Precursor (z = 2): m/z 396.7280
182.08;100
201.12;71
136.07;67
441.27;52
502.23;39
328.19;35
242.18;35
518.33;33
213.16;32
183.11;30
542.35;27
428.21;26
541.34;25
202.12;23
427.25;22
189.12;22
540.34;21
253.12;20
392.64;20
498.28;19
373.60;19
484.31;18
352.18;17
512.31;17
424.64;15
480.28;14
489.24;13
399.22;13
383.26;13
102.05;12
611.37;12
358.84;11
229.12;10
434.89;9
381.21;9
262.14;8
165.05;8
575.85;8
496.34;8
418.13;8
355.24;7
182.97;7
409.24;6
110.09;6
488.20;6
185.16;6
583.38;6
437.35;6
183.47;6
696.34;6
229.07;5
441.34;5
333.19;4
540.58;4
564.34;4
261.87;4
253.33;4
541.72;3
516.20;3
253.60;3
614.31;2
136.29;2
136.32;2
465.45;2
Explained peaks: 182.08 [y1 +Y], 253.12 [y2 +A], 564.34 [y5 +VLV], 229.12 [b2 +DI], 328.19 [b3 +V], 441.27 [b4 +L], 540.34 [b5 +V], 611.37 [b6 +A], 201.12 [a2], 583.38 [a6], 383.26 [int(VLVA)], 136.07 [imm Y], 202.12 [a2 isotope]
Possible peptides:
- DIVLVAY - 0.90
PTMs: none; Formula: C38H61N7O11; Calculated monoisotopic mass: 791.4429 Da; Precursor mass error: -1.8 ppm; Intensity explained: 41%; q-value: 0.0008; Measured neutral mass: 791.441 Da; Cleavage: one end was not made by the enzyme; Residues whose order the peaks leave open: D1-I2

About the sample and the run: The origin of the sample is Homo sapiens. Conditions of this sample: strain: HepaRG; material: differentiated HepaRG cells. Proteolysis: trypsin. For these measurements the instrument was 6550 iFunnel Q-TOF LC/MS.